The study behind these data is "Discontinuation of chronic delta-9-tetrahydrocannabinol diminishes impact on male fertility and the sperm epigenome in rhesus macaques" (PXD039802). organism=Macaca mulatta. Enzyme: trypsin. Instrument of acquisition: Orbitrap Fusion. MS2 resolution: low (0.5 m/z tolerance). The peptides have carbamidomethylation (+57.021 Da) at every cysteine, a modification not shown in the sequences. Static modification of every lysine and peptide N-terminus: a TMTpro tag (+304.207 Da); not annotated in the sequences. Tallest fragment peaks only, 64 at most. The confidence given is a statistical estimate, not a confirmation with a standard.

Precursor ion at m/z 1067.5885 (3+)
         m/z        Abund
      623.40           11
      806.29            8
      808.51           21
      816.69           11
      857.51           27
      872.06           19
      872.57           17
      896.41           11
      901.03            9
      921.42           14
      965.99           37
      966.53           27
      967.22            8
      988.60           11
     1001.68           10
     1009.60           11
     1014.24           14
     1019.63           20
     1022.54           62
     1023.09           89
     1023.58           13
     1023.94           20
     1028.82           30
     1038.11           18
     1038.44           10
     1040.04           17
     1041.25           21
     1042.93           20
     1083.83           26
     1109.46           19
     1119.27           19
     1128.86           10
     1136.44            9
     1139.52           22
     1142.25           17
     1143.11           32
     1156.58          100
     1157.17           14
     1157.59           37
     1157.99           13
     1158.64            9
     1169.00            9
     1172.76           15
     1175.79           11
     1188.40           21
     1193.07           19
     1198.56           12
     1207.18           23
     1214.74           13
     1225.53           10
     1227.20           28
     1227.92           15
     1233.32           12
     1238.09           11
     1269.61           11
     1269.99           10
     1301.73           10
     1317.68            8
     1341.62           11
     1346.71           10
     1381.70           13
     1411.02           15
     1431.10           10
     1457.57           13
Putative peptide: KEN[Deamidated]VIFFQQGMLPAMSFDGK
ID confidence: 30%
Competing matches: KENVIFFQQGMLPAMSFDGK with an M+1 precursor 20%; KENVIFFQ[Deamidated]QGMLPAMSFDGK 20%
Peaks accounted for under the best match: 1156.58 -> y8; 1023.09 -> b12 2+; 966.53 -> b11 2+; 857.51 -> y5 or y13 2+; 1139.52 -> y8-NH3; 808.51 -> b8 2+; 872.57 -> b9 2+; 1172.76 -> b15 2+; 1457.57 -> y11; 623.40 -> y3; 1175.79 -> b5-H2O; 1269.61 -> y9; 988.60 -> y6; 901.03 -> b10 2+